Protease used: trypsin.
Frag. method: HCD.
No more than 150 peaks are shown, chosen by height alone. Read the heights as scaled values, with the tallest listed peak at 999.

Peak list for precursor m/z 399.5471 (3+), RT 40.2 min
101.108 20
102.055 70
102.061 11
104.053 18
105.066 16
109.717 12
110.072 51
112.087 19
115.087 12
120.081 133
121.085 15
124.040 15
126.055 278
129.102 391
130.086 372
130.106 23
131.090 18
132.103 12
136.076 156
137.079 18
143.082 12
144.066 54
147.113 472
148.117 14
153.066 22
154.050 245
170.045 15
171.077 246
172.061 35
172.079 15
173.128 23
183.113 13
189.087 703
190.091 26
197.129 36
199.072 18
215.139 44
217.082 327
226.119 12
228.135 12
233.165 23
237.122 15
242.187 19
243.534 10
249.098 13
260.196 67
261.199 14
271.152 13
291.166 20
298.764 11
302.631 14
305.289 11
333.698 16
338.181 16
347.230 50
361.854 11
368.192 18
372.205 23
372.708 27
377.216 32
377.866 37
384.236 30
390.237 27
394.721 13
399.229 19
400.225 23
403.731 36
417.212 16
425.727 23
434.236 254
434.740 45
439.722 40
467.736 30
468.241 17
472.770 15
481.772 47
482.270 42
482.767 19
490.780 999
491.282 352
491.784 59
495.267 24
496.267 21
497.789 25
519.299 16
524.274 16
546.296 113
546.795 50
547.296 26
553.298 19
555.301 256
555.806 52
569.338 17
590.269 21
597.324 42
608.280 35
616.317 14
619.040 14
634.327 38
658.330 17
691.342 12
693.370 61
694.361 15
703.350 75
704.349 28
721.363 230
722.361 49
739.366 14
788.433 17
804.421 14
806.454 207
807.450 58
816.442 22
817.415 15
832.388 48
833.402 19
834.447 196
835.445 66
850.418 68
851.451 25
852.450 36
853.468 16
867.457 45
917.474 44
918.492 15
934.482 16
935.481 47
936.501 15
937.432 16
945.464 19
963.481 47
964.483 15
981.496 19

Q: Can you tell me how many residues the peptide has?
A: 10 residues in total.

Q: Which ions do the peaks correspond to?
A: 147.113 y1 +K | 260.196 y2 +L | 347.230 y3 +S | 597.324 y5 +YS | 377.216 y6(2+) +R | 434.236 y7(2+) +N | 490.780 y8(2+) +L | 555.301 y9(2+) +E | 217.082 b2 +SE | 937.432 b8 | 129.102 y1-H2O | 130.086 y1-NH3 | 242.187 y2-H2O | 425.727 y7-NH3(2+) | 481.772 y8-H2O(2+) | 546.296 y9-H2O(2+) | 199.072 b2-H2O | 832.388 b7-H2O | 189.087 a2 | 228.135 LN internal | 271.152 NR internal | 384.236 LNR internal | 547.296 LNRY internal | 101.108 immonium K | 102.055 immonium E | 112.087 immonium R-NH3 | 136.076 immonium Y | 130.106 y1-H2O isotope | 131.090 y1-NH3 isotope | 137.079 immonium Y isotope | 148.117 y1 isotope | 190.091 a2 isotope | 261.199 y2 isotope | 434.740 y7(2+) isotope | 482.270 y8-H2O(2+) isotope | 482.767 y8-H2O(2+) 2nd isotope | 491.282 y8(2+) isotope | 491.784 y8(2+) 2nd isotope | 546.795 y9-H2O(2+) isotope | 555.806 y9(2+) isotope

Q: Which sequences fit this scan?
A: SELNRYSSLK
Match probability: 99%
Other possibilities: none close